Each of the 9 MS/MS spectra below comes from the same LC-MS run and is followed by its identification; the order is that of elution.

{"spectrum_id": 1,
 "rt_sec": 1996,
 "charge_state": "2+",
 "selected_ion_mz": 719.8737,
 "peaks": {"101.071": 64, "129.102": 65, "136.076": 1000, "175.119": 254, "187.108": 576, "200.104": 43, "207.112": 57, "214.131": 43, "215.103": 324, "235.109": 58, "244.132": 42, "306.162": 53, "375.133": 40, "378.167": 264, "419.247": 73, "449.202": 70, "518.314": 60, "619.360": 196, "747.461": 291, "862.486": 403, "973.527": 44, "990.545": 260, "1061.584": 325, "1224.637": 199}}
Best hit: DVYAQDKTVIMR - 0.99
Molecular formula: C62H103N17O20S; Explained intensity: 97%; Precursor neutral mass: 1437.733 Da
Annotation:
  175.119 y1
  306.162 y2
  419.247 y3
  518.314 y4
  619.360 y5
  747.461 y6
  862.486 y7
  990.545 y8
  1061.584 y9
  1224.637 y10
  215.103 b2
  378.167 b3
  449.202 b4
  973.527 y8-NH3
  187.108 a2
  200.104 internal AQ
  207.112 internal YA-CO
  235.109 internal YA
  244.132 internal DK
  101.071 imm(Q)
  136.076 imm(Y)

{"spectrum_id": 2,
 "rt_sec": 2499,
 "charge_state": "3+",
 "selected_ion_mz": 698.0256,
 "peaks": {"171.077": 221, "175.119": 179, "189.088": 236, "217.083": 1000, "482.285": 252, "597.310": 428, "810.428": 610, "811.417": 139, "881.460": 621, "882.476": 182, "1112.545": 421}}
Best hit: TDVDSPRPMLVAGGVDVHAR - 0.90
Molecular formula: C88H146N28O29S; Explained intensity: 87%; Precursor neutral mass: 2091.055 Da
Annotation:
  175.119 y1
  482.285 y4
  597.310 y5
  810.428 y8
  881.460 y9
  217.083 b2
  1112.545 b10
  189.088 a2

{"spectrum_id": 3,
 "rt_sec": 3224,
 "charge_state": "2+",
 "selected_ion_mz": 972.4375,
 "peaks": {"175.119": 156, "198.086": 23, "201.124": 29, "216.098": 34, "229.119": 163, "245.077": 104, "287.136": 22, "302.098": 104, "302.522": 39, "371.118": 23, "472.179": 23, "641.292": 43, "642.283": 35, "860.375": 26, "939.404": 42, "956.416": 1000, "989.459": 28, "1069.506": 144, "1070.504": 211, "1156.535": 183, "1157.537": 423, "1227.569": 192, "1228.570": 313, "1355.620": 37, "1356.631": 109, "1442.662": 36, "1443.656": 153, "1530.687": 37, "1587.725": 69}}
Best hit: LDEGSSQASLPSMSSYER - 0.99
Molecular formula: C79H126N22O33S; Explained intensity: 60%; Precursor neutral mass: 1942.860 Da
Annotation:
  175.119 y1
  641.292 y5
  956.416 y8
  1069.506 y9
  1156.535 y10
  1227.569 y11
  1355.620 y12
  1442.662 y13
  229.119 b2
  287.136 y2-NH3
  201.124 a2
  198.086 internal SQ-H2O
  216.098 internal SQ
  245.077 internal DE
  302.098 internal DEG

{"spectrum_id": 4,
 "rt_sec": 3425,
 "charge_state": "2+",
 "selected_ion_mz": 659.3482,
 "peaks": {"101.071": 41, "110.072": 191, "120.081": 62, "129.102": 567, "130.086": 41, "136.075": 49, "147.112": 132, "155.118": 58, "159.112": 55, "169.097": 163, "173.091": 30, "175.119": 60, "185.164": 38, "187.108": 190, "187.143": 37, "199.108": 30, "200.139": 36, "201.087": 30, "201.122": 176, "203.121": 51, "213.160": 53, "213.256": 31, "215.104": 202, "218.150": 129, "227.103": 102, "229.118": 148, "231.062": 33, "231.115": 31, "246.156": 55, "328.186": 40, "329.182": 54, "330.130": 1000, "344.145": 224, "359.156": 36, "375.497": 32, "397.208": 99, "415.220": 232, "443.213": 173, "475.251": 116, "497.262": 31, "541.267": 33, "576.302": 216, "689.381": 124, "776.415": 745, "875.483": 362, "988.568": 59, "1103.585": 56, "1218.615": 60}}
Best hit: VDDLVSLTGAEAK - 0.99
Molecular formula: C56H96N14O22; Explained intensity: 81%; Precursor neutral mass: 1316.682 Da
Annotation:
  147.112 y1
  218.150 y2
  475.251 y5
  576.302 y6
  689.381 y7
  776.415 y8
  875.483 y9
  988.568 y10
  1103.585 y11
  1218.615 y12
  215.104 b2
  330.130 b3
  443.213 b4
  129.102 y1-H2O
  130.086 y1-NH3
  200.139 y2-H2O
  201.122 y2-NH3
  329.182 y3-H2O
  187.108 a2
  415.220 a4
  173.091 internal AE-CO
  185.164 internal LV-CO
  201.087 internal AE
  213.160 internal LV
  229.118 internal DL
  231.062 internal DD
  328.186 internal DLV
  344.145 internal DDL
  359.156 internal TGAE

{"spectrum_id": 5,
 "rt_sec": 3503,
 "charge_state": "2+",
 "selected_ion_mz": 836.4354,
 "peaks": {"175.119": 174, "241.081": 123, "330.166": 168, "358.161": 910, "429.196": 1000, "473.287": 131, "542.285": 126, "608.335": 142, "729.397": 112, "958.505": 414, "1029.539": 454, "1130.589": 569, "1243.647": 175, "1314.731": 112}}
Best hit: [Acetyl]-TDVALTATQQQAVQR - 0.99
Molecular formula: C69H118N22O26; Explained intensity: 93%; Precursor neutral mass: 1670.856 Da
Annotation:
  175.119 y1
  473.287 y4
  729.397 y6
  958.505 y8
  1029.539 y9
  1130.589 y10
  1314.731 y12
  358.161 b3
  429.196 b4
  542.285 b5
  241.081 b2-H2O
  330.166 a3

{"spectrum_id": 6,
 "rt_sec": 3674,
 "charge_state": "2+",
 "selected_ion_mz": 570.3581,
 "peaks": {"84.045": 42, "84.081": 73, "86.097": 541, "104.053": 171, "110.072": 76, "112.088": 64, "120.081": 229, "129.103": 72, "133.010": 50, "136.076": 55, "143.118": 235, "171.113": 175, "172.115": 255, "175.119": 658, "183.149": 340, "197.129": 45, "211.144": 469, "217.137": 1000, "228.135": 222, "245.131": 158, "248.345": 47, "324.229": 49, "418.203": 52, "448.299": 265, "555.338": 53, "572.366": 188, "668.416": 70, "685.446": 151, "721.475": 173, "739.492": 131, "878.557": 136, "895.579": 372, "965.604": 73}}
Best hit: MIPLIGALRR - 0.90
Molecular formula: C51H94N16O11S; Explained intensity: 77%; Precursor neutral mass: 1138.702 Da
Annotation:
  175.119 y1
  572.366 y5
  685.446 y6
  895.579 y8
  448.299 y8++
  245.131 b2
  965.604 b9
  555.338 y5-NH3
  668.416 y6-NH3
  878.557 y8-NH3
  217.137 a2
  143.118 internal IG-CO
  171.113 internal IG
  183.149 internal IP-CO
  211.144 internal IP
  324.229 internal IPL
  86.097 imm(L/I)
  104.053 imm(M)
  112.088 imm(R-NH3)

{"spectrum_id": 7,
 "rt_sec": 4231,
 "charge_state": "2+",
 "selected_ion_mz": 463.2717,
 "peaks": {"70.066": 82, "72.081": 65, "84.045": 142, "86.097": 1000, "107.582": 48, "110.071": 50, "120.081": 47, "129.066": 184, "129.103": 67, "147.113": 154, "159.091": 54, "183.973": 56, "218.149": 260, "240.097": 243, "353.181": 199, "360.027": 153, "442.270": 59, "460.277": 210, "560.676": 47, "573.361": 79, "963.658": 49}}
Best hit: [Gln->pyro-Glu]-QQLIEIAK - 0.99
Molecular formula: C42H72N10O13; Explained intensity: 74%; Precursor neutral mass: 924.529 Da
Annotation:
  147.113 y1
  218.149 y2
  460.277 y4
  573.361 y5
  240.097 b2
  353.181 b3
  129.103 y1-H2O
  442.270 y4-H2O
  84.045 a1
  86.097 imm(L/I)

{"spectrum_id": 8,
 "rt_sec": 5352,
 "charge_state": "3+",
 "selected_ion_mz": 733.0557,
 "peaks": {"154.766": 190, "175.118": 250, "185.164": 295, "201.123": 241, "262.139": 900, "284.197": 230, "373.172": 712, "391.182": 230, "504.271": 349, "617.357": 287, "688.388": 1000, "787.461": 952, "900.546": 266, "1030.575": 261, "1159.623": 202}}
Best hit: LGPHRYESVEELVALIEDK - 0.90
Molecular formula: C98H157N25O32; Explained intensity: 77%; Precursor neutral mass: 2196.145 Da
Annotation:
  262.139 y2
  391.182 y3
  504.271 y4
  617.357 y5
  688.388 y6
  787.461 y7
  900.546 y8
  373.172 y3-H2O
  284.197 internal LVA

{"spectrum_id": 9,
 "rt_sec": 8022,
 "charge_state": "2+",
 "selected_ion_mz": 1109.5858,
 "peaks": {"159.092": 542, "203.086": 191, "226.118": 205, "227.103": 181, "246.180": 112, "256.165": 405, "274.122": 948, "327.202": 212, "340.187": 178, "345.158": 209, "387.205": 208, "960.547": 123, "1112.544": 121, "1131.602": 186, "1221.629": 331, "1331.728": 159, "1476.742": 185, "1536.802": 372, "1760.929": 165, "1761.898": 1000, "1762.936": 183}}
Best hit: MAALAPQGFSLATDVAEWLVK - 0.90
Molecular formula: C102H160N24O29S; Explained intensity: 54%; Precursor neutral mass: 2217.157 Da
Annotation:
  246.180 y2
  1131.602 y10
  1331.728 y12
  1760.929 y16
  203.086 b2
  274.122 b3
  387.205 b4
  226.118 internal PQ
  256.165 internal AAL
  327.202 internal AALA
  159.092 imm(W)

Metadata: Source organism: Microbacterium sp. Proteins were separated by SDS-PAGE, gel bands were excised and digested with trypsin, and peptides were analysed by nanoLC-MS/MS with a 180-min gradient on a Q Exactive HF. Digestion of the proteins employed trypsin. Spectra from Q Exactive HF.